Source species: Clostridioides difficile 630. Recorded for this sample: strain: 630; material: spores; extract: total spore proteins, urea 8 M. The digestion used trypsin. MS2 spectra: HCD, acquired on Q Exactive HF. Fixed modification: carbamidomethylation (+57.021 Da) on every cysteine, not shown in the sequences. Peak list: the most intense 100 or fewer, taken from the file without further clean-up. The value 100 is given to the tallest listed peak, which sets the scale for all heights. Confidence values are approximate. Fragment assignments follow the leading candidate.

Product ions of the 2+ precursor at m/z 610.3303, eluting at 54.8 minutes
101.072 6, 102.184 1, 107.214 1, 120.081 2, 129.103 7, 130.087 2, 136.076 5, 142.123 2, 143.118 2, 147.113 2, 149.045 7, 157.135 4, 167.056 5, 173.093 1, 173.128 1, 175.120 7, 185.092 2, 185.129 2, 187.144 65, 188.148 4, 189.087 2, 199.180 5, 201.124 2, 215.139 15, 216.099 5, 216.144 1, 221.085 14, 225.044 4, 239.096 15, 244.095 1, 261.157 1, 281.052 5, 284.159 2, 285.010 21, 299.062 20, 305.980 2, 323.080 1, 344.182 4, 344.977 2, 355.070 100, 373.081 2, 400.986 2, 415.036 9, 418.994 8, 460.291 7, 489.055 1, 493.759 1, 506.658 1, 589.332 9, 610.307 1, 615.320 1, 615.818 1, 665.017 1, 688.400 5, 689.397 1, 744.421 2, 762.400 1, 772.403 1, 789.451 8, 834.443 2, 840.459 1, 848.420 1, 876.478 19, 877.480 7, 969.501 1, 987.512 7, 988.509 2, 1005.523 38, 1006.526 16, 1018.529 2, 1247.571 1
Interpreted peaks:
175.120	y1
187.144	a2
188.148	a2+i
215.139	b2
216.144	b2+i
344.182	b3
460.291	y4
589.332	y5
688.400	y6
689.397	y6+i
789.451	y7
876.478	y8
877.480	y8+i
987.512	y9-H2O
988.509	y9-H2O+i
1005.523	y9
1006.526	y9+i
Candidate sequences:
1. TIESTVETAIR - 99%
PTMs: none; Formula: C51H90N14O20; Precursor error: +0.4 ppm; Share of listed intensity explained: 42%; Bond coverage: 7 of 10; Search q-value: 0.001; Source protein: Ribonucleoside-diphosphate reductase (nrdE, Q184I5); Location: 419-429; Species: Clostridioides difficile; Measured neutral mass: 1218.646 Da